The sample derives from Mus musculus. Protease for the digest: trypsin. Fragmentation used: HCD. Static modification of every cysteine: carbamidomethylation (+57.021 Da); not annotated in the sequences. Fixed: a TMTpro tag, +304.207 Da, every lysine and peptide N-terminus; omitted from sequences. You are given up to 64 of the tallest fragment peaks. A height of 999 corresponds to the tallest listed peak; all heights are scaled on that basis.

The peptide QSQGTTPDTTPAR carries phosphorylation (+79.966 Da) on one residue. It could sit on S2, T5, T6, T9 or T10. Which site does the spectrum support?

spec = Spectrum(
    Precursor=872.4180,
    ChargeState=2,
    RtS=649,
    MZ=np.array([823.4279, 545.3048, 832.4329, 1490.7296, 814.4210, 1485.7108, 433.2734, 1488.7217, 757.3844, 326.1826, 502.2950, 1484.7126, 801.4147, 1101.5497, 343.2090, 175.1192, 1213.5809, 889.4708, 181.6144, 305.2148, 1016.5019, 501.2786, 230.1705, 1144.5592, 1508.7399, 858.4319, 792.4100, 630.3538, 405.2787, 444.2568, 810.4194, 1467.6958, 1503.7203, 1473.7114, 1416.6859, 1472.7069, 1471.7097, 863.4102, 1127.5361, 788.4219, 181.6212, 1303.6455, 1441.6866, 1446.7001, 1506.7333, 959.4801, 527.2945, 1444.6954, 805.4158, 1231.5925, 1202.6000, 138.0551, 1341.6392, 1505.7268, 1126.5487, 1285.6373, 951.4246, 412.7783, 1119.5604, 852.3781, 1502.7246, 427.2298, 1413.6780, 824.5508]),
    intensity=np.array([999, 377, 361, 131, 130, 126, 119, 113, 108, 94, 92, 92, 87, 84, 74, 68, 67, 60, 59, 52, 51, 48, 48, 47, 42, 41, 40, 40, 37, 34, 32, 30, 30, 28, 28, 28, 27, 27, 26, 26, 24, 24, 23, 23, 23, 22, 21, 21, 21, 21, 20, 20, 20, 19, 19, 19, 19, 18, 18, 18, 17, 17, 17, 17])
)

The location is S2: QS(+79.97)QGTTPDTTPAR. Putting the modification on S2 matches y9 at 959.4801, y10 at 1016.5019 and y11 at 1144.5592; putting it on T5 does not. There is a fit between y8 at 858.4319, y10 at 1016.5019 and y11 at 1144.5592 and S2, and none between y8 at 858.4319, y10 at 1016.5019 and y11 at 1144.5592 and T6. A modification at S2 accounts for y5 at 545.3048, y7 at 757.3844 and y10 at 1016.5019, whereas one at T9 does not.

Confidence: firm
Annotation: 175.1192 y1 | 305.2148 whole tag | 326.1826 y3-NH3 | 343.2090 y3 | 405.2787 a1 | 427.2298 y4-NH3 | 433.2734 b1 | 444.2568 y4 | 502.2950 b2-H3PO4 | 527.2945 y5-H2O | 545.3048 y5 | 630.3538 b3-H3PO4 | 757.3844 y7 | 788.4219 b5-H3PO4 | 823.4279 precursor-H3PO4++ | 858.4319 y8 | 863.4102 precursor-H2O++ | 889.4708 b6-H3PO4 | 959.4801 y9 | 1016.5019 y10 | 1101.5497 b8-H3PO4 | 1126.5487 y11-H2O | 1127.5361 y11-NH3 | 1144.5592 y11 | 1202.6000 b9-H3PO4 | 1213.5809 y12-H3PO4 | 1303.6455 b10-H3PO4